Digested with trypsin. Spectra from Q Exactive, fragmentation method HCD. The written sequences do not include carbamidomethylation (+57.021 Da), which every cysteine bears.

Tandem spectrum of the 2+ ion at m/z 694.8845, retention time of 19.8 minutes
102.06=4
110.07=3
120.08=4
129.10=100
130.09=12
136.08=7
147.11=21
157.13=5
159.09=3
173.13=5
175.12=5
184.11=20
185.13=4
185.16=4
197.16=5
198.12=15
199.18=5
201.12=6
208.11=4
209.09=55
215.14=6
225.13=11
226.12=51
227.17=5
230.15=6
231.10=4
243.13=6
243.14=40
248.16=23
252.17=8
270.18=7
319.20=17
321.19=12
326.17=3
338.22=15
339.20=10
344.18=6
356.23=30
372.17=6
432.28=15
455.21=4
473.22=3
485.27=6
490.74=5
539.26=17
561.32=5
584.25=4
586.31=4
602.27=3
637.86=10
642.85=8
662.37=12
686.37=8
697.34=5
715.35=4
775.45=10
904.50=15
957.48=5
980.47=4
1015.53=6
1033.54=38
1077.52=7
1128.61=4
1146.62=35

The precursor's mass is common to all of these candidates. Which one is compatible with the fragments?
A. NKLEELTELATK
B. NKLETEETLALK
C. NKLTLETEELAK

A, NKLEELTELATK. Matched ions (b and y): 15 for A, 10 for B and 7 for C.

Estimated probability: 0.99
Marked peaks: 147.11 y1 +K, 248.16 y2 +T, 319.20 y3 +A, 432.28 y4 +L, 561.32 y5 +E, 662.37 y6 +T, 775.45 y7 +L, 904.50 y8 +E, 1033.54 y9 +E, 1146.62 y10 +L, 637.86 y11++ +K, 243.14 b2 +NK, 356.23 b3 +L, 485.27 b4 +E, 957.48 b8, 129.10 y1-H2O, 130.09 y1-NH3, 230.15 y2-H2O, 1015.53 y9-H2O, 1128.61 y10-H2O, 225.13 b2-H2O, 226.12 b2-NH3, 338.22 b3-H2O, 339.20 b3-NH3, 686.37 p-NH3++, 157.13 int. LA-CO, 185.13 int. LA, 215.14 int. LT, 231.10 int. TE, 243.13 int. LE, 326.17 int. ELT-H2O, 344.18 int. ELT, 372.17 int. LEE, 473.22 int. EELT, 102.06 imm. E